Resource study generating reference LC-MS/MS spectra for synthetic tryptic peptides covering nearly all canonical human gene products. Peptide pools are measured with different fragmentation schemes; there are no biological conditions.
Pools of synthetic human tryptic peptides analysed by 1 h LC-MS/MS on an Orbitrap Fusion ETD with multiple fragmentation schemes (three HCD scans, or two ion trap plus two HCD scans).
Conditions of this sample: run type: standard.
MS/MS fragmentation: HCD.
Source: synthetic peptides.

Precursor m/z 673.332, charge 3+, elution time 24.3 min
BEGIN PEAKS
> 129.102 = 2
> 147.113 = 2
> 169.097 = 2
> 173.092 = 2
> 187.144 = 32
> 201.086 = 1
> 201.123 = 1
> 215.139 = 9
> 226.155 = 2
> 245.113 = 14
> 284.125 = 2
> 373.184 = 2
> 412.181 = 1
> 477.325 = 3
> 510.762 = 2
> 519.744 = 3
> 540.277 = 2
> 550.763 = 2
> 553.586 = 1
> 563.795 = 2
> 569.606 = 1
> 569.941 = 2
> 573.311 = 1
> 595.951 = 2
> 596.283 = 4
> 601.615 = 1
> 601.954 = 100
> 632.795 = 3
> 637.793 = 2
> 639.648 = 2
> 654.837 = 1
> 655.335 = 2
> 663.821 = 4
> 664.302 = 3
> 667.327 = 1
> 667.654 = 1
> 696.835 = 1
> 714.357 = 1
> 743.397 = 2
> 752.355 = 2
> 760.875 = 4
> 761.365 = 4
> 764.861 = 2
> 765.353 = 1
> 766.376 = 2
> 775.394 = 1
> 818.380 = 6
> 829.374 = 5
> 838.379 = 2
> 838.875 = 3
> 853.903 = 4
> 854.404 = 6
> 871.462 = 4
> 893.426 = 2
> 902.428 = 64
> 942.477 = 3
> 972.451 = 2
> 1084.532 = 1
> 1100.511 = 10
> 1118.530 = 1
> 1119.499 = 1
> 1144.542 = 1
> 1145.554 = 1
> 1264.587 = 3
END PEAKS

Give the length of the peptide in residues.
The peptide has 16 residues.

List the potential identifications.
TLPADQKPEC[Carbamidomethyl]RPYWEK, 0.99

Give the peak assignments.
  147.113 y1+
  519.744 y7++
  1264.587 y9+
  632.795 y9++
  696.835 y10++
  760.875 y11++
  818.380 y12++
  853.903 y13++
  569.606 y13+++
  902.428 y14++
  601.954 y14+++
  639.648 y15+++
  215.139 b2+
  129.102 y1-H2O+
  752.355 y11-NH3++
  893.426 y14-H2O++
  187.144 a2+
  667.327 p-H2O+++
  667.654 p-NH3+++
  284.125 int PAD
  412.181 int PADQ
  540.277 int PADQK
  569.941 y13+++ M+1
  854.404 y13++ M+1